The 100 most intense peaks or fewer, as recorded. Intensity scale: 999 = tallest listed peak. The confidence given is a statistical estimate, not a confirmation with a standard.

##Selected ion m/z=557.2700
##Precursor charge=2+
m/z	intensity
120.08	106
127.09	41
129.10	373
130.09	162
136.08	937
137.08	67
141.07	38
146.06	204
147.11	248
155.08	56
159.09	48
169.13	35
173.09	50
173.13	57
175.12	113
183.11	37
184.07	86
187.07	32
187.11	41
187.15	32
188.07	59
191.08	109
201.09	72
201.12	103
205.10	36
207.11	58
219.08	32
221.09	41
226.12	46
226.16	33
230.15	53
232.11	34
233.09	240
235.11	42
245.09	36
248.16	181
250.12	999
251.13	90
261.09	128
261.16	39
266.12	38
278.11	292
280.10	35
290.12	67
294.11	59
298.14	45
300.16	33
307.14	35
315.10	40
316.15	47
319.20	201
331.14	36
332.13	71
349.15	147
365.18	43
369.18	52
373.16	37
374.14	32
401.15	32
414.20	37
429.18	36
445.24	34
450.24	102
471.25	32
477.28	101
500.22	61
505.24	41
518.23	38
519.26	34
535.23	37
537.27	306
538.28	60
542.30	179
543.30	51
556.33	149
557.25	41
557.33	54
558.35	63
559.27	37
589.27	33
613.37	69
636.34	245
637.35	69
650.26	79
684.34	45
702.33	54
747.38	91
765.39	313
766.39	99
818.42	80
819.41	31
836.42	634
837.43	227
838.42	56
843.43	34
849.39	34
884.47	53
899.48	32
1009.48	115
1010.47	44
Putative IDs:
#1 NYAEVSMATK	0.99
Modifications: none; Molecular formula: C47H76N12O17S; Calculated mass: 1112.5172 Da; Precursor mass error: +7.4 ppm; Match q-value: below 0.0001; Observed mass: 1112.525 Da; Order not shown by the fragments: N1-Y2
Fragment ions: 129.10 = y1-H2O, 130.09 = y1-NH3, 136.08 = Imm-Y, 137.08 = Imm-Y isotope, 147.11 = y1, 155.08 = AT-H2O internal, 173.09 = AT internal, 187.11 = VS internal, 201.09 = AE internal, 207.11 = YA-CO internal, 219.08 = SM internal, 230.15 = y2-H2O, 235.11 = YA internal, 248.16 = y2, 250.12 = a2, 261.09 = b2-NH3, 278.11 = b2, 290.12 = SMA internal, 298.14 = EVS-H2O internal, 300.16 = AEV internal, 316.15 = EVS internal, 319.20 = y3, 331.14 = b3-H2O, 332.13 = b3-NH3, 349.15 = b3, 450.24 = y4, 519.26 = y5-H2O, 537.27 = y5, 538.28 = y5 isotope, 636.34 = y6, 637.35 = y6 isotope, 747.38 = y7-H2O, 765.39 = y7, 766.39 = y7 isotope, 818.42 = y8-H2O, 836.42 = y8, 837.43 = y8 isotope

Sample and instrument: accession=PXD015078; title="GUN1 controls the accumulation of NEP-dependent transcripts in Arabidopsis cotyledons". Sample organism: Arabidopsis thaliana. Recorded for this sample: strain: Col-0; genotype: wild type; material: seedlings (cotyledons); treatment: lincomycin; time: 6 days after sowing; extract: soluble protein fraction. The proteins were cleaved with trypsin. Run on Q Exactive.